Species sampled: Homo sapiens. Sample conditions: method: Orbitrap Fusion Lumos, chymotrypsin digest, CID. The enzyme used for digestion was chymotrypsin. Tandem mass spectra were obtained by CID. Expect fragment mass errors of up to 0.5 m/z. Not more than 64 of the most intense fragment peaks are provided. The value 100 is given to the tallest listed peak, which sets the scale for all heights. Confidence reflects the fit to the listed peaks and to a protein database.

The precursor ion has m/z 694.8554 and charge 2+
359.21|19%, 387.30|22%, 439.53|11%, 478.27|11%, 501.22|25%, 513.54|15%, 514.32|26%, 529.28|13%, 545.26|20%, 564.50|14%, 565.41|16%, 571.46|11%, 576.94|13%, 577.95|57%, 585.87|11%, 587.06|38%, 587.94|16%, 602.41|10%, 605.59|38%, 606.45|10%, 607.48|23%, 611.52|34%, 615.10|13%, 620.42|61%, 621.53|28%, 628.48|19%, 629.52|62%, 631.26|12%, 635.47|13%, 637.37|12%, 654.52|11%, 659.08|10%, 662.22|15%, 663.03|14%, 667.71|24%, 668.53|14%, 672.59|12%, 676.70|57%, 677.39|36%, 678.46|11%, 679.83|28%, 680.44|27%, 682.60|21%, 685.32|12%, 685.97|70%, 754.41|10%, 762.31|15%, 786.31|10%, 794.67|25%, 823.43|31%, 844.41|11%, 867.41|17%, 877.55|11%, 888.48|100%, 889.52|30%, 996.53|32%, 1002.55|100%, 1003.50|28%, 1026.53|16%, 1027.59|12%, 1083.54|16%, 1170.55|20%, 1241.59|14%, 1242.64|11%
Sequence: DTGINPRIESSSL (0.99)
Elemental formula: C57H97N17O23; Precursor mass error: +1.4 ppm; Intensity explained: 40%; Cleavages seen: 10 of 12; Peptide ends: one end was not made by the enzyme; Order taken from the database: G3-I4, P6-R7
Peaks accounted for: 635.47 (y6); 888.48 (y8); 1002.55 (y9); 587.06 (y11(2+)); 637.37 (y12(2+)); 501.22 (b5); 754.41 (b7); 867.41 (b8); 996.53 (b9); 1083.54 (b10); 1170.55 (b11); 629.52 (b12(2+)); 359.21 (a4); 387.30 (b4 or y7-H2O(2+)); 685.97 (prec-H2O(2+)); 889.52 (y8 isotope); 1003.50 (y9 isotope)